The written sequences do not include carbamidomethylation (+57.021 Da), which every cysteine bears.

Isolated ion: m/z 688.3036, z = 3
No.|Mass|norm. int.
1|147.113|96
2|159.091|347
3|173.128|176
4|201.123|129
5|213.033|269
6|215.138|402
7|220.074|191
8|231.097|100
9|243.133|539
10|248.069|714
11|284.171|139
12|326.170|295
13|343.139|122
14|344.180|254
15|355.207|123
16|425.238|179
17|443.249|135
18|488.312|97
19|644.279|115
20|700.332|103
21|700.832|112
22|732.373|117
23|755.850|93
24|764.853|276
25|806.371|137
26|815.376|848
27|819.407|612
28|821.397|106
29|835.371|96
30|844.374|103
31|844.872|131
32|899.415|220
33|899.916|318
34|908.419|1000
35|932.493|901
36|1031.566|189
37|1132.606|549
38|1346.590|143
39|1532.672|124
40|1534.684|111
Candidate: SCWTEEEDRIICEAHK (confidence 0.99)
Mods: only the fixed ones; Mass error: +0.3 ppm; Matched intensity: 46%; Bond coverage: 8 of 15; Species: Homo sapiens
Identified fragments: 147.113 = y1, 159.091 = imm(W), 220.074 = a2, 231.097 = int TE, 248.069 = b2, 284.171 = y2, 355.207 = y3, 644.279 = y5, 700.332 = y11^2+, 700.832 = y11^2+ iso1, 755.850 = y12-H2O^2+, 764.853 = y12^2+, 806.371 = y13-H2O^2+, 815.376 = y13^2+, 899.415 = y14-H2O^2+, 899.916 = y14-H2O^2+ iso1, 908.419 = y14^2+

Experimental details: The biological material was derived from Homo sapiens. Sample conditions: strain: K562; treatment: none (nuclear proteome); extract: nuclear extract, FASP digest; method: label-free, SAX fractionation; fraction: SAX pH 4. Proteins were subjected to digestion with trypsin. Method used for fragmentation: HCD.